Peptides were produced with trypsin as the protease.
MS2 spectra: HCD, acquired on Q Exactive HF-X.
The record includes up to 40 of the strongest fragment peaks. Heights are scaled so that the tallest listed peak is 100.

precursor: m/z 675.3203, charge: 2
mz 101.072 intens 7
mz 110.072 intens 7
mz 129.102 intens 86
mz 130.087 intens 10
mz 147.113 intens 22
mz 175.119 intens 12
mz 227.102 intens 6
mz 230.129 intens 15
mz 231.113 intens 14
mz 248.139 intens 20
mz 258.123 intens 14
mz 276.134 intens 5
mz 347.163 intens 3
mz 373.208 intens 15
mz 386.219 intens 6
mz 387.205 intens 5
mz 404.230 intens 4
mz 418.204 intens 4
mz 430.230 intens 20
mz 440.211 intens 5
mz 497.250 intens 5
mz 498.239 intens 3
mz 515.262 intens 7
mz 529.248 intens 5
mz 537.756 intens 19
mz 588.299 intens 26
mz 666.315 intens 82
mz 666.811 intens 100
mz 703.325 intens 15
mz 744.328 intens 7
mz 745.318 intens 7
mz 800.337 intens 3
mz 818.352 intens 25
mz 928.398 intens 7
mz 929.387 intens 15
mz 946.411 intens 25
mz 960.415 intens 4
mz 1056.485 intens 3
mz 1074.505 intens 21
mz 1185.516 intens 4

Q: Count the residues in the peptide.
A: It contains 12 residues.

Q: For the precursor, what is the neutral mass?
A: 1348.626 Da [(m/z − 1.00728) × 2].

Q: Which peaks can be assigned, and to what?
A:
ion	m/z
y1 +K	147.113
y3 +PE	373.208
y4 +G	430.230
y6 +GT	588.299
y7 +D	703.325
y8 +D	818.352
y9 +Q	946.411
b2 +QF	276.134
b3 +K	404.230
y1-H2O	129.102
y1-NH3	130.087
y8-H2O	800.337
y9-H2O	928.398
y9-NH3	929.387
y10-NH3²⁺	529.248
b2-H2O	258.123
b3-H2O	386.219
b3-NH3	387.205
b4-NH3	515.262
b6-H2O	744.328
b6-NH3	745.318
b9-NH3	960.415
b11-H2O	1185.516
a1	101.072
a2	248.139
p-H2O²⁺	666.315
p-NH3²⁺	666.811
PE internal	227.102

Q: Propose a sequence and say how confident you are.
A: QFKQDDGTGPEK
Posterior probability: 99%
Other contenders: none

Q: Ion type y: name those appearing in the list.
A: y1, y3, y4, y6, y7, y8 and y9.

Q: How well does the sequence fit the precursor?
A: The calculated value is m/z 675.3202, and the resulting error is +0.1 ppm.

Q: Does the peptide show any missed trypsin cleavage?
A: Missed cleavages: 1; C-terminal to K3.